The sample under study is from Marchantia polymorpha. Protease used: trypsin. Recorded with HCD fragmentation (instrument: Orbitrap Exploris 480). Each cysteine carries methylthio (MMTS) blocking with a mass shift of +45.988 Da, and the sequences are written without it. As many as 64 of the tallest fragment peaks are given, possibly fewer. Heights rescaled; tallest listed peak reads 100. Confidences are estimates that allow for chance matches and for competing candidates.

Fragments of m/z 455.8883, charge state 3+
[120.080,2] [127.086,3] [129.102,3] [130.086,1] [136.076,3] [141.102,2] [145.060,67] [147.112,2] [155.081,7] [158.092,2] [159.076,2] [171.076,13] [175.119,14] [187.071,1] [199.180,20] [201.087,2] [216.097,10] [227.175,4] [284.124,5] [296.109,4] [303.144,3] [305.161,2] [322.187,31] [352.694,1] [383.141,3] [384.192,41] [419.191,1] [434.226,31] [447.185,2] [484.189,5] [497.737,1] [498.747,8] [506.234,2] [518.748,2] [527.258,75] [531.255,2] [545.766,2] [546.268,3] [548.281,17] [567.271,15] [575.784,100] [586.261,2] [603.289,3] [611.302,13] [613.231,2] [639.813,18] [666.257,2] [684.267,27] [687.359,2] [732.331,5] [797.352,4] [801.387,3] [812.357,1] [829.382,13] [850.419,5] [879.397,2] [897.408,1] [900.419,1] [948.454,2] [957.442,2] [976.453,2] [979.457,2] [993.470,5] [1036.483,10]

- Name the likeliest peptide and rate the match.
  - SGAPGEYRPEFR: very strong, 99%

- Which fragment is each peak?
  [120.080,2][Imm-F] [127.086,3][PG-CO internal] [129.102,3][unassigned] [130.086,1][unassigned] [136.076,3][Imm-Y] [141.102,2][unassigned] [145.060,67][b2+] [147.112,2][unassigned] [155.081,7][PG internal] [158.092,2][y1-NH3+] [159.076,2][GE-CO internal] [171.076,13][unassigned] [175.119,14][y1+] [187.071,1][GE internal] [199.180,20][unassigned] [201.087,2][unassigned] [216.097,10][b3+] [227.175,4][unassigned] [284.124,5][PGE internal] [296.109,4][unassigned] [303.144,3][unassigned] [305.161,2][y2-NH3+] [322.187,31][y2+] [352.694,1][y5++] [383.141,3][unassigned] [384.192,41][y9+++] [419.191,1][unassigned] [434.226,31][y6++] [447.185,2][PGEY internal] [484.189,5][unassigned] [497.737,1][unassigned] [498.747,8][y7++] [506.234,2][GEYR internal] [518.748,2][y8-NH3++] [527.258,75][y8++] [531.255,2][y4-NH3+] [545.766,2][unassigned] [546.268,3][EYRP internal] [548.281,17][y4+] [567.271,15][y9-NH3++] [575.784,100][y9++] [586.261,2][unassigned] [603.289,3][PGEYR internal] [611.302,13][y10++] [613.231,2][unassigned] [639.813,18][y11++] [666.257,2][unassigned] [684.267,27][unassigned] [687.359,2][y5-NH3+] [732.331,5][unassigned] [797.352,4][unassigned] [801.387,3][unassigned] [812.357,1][unassigned] [829.382,13][unassigned] [850.419,5][y6-NH3+] [879.397,2][unassigned] [897.408,1][unassigned] [900.419,1][unassigned] [948.454,2][unassigned] [957.442,2][unassigned] [976.453,2][unassigned] [979.457,2][y7-NH3+] [993.470,5][unassigned] [1036.483,10][y8-NH3+]
Probable second peptide in the scan: LIAETSCK, charge 2, m/z 455.72; its peaks: 147.112 [y1+], 227.175 [b2+], 296.109 [y2+], 383.141 [y3+], 484.189 [y4+], 613.231 [y5+], 684.267 [y6+], 797.352 [y7+]